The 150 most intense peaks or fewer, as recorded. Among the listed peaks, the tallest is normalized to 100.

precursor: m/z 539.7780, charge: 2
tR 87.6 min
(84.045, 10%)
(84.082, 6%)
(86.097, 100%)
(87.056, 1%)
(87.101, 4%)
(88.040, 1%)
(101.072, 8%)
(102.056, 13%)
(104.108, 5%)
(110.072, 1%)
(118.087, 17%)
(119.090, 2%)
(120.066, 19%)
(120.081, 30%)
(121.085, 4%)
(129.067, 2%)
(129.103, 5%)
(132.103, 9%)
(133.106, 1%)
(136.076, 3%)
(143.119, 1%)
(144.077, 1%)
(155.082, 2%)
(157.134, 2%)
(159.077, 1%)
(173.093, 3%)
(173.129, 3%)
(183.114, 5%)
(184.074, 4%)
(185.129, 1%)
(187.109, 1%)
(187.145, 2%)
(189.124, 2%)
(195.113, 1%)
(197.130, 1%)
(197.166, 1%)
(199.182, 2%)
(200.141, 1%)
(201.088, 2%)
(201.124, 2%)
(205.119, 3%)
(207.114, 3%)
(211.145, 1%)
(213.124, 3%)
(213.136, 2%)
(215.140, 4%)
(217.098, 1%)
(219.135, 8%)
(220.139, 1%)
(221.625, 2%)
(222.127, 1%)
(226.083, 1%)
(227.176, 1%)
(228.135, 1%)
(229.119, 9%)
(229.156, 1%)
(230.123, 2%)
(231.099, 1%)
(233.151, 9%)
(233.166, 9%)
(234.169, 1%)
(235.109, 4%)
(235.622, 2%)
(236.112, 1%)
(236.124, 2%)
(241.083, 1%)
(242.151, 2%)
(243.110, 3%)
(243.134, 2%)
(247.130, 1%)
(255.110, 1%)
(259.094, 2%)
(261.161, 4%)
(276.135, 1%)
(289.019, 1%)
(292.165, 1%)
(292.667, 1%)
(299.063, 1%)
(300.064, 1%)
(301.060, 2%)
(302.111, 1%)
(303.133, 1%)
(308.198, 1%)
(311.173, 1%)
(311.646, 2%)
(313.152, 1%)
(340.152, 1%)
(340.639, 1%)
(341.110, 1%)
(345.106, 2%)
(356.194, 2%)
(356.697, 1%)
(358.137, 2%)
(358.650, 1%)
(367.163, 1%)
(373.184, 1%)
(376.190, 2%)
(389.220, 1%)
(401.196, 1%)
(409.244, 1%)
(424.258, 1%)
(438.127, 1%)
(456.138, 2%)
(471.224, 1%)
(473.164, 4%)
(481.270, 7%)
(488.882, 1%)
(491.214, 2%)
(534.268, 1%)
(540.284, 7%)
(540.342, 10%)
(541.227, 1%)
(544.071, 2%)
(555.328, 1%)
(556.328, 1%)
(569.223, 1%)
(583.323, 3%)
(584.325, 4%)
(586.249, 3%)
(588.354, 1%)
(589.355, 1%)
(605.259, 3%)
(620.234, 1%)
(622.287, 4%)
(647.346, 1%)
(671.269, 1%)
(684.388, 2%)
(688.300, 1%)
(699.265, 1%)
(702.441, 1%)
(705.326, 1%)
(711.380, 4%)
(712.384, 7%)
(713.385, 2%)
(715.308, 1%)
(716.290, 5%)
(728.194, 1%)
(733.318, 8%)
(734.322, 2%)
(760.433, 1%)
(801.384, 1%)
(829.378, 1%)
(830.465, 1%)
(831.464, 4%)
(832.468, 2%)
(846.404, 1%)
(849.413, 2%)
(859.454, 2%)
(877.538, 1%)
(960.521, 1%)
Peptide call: FLDDNQIIT, 0.99
Chemical formula: C48H75N11O17
Calculated monoisotopic mass: 1077.5342 Da
Error: +6.7 ppm
Share of listed intensity explained: 53%
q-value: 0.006
Protein: Guanine nucleotide-binding protein G(I)/G(S)/G(T) subunit beta-2 (GNB2, P62879)
Residues: 151-159
Measured neutral mass: 1077.541 Da
Order taken from the database: F1-L2
Annotation: 84.045 Q-NH3 immonium, 86.097 L/I immonium, 87.056 N immonium, 87.101 L/I immonium isotope, 88.040 D immonium, 101.072 Q immonium, 102.056 y1-H2O, 120.066 y1, 120.081 F immonium, 121.085 F immonium isotope, 199.182 int II-CO, 201.124 int LD-CO, 215.140 y2-H2O, 227.176 int II, 229.119 int LD, 230.123 int LD isotope, 233.151 y2, 233.166 a2, 234.169 a2 isotope, 242.151 int QI, 243.110 int NQ, 261.161 b2, 345.106 int DDN, 356.194 int NQI, 358.137 int DNQ, 376.190 b3, 471.224 int DNQI, 473.164 int DDNQ, 491.214 b4, 605.259 b5, 705.326 a6, 715.308 b6-H2O, 716.290 b6-NH3, 733.318 b6, 734.322 b6 isotope, 829.378 b7-NH3, 846.404 b7

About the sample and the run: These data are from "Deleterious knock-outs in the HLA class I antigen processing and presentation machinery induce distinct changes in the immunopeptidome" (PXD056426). Biological source: Homo sapiens. Experimental condition: strain: HAP1; material: cultured cells; extract: HLA class I immunopeptides (W6/32 immunoprecipitation). The peptides were analyzed without enzymatic digestion. How were the spectra acquired? On Q Exactive HF, using HCD.